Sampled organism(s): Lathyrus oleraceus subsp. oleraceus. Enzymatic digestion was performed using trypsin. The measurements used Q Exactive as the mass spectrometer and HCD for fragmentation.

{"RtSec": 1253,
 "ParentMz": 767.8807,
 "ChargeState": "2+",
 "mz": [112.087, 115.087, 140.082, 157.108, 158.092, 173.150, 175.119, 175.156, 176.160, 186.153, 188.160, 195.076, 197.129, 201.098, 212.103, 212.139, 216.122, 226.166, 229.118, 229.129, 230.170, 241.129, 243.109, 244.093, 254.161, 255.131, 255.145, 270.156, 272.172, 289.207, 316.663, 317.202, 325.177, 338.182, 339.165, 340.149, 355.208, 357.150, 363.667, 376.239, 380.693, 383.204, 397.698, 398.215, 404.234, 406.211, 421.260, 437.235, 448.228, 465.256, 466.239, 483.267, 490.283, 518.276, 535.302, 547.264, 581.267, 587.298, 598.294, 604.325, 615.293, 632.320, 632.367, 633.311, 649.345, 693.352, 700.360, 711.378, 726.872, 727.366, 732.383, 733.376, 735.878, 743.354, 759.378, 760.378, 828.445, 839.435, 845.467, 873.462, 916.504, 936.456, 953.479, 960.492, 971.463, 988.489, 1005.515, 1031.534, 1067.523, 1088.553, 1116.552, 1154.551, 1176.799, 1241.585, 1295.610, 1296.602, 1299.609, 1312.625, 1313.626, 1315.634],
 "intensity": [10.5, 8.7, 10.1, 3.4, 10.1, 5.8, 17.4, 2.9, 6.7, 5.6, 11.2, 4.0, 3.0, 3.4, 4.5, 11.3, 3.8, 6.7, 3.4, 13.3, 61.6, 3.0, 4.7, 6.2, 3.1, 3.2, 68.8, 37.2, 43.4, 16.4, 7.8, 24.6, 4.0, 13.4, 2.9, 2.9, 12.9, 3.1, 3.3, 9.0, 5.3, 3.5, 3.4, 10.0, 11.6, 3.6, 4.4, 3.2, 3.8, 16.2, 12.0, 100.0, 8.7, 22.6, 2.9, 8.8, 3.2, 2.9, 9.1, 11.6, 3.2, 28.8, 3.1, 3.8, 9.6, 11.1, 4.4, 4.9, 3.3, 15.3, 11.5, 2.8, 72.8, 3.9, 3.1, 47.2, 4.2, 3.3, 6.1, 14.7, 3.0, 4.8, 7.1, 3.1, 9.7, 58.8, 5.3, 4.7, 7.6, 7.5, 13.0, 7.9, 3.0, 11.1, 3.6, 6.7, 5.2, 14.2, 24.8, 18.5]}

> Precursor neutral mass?
Computed: 1533.747 Da. Method: (m/z − 1.00728) × 2.

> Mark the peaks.
175.119 is y1+ +R | 272.172 is y2+ +P | 547.264 is y4+ +QM[+15.9949] | 317.202 is b1+ +[+229.1629]-S | 404.234 is b2+ +S | 518.276 is b3+ +N | 632.320 is b4+ +N | 760.378 is b5+ +Q | 873.462 is b6+ +L | 988.489 is b7+ +D | 1116.552 is b8+ +Q | 157.108 is y1-H2O+ | 158.092 is y1-NH3+ | 254.161 is y2-H2O+ | 255.145 is y2-NH3+ | 355.208 is y3-CH4SO+ | 483.267 is y4-CH4SO+ | 598.294 is y5-CH4SO+ | 711.378 is y6-CH4SO+ | 839.435 is y7-CH4SO+ | 953.479 is y8-CH4SO+ | 1067.523 is y9-CH4SO+ | 1154.551 is y10-CH4SO+ | 615.293 is b4-NH3+ | 743.354 is b5-NH3+ | 971.463 is b7-NH3+ | 289.207 is a1+ | 376.239 is a2+ | 490.283 is a3+ | 604.325 is a4+ | 732.383 is a5+ | 845.467 is a6+ | 960.492 is a7+ | 1088.553 is a8+ | 735.878 is precursor-CH4SO++ | 357.150 is NNQ internal | 112.087 is immonium R-NH3 | 230.170 is whole tag

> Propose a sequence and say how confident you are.
[+229.1629]-SSNNQLDQM[+15.9949]PR (99%)

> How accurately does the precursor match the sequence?
The error is +3.9 ppm relative to the theoretical m/z of 767.8777.

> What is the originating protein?
Legumin A2 (LEGA2, P15838, Pisum sativum), residues 170 to 180; number of other genes with the same peptide: 4.

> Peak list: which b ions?
b1, b2, b3, b4, b5, b6, b7 and b8.

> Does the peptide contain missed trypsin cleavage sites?
None were missed.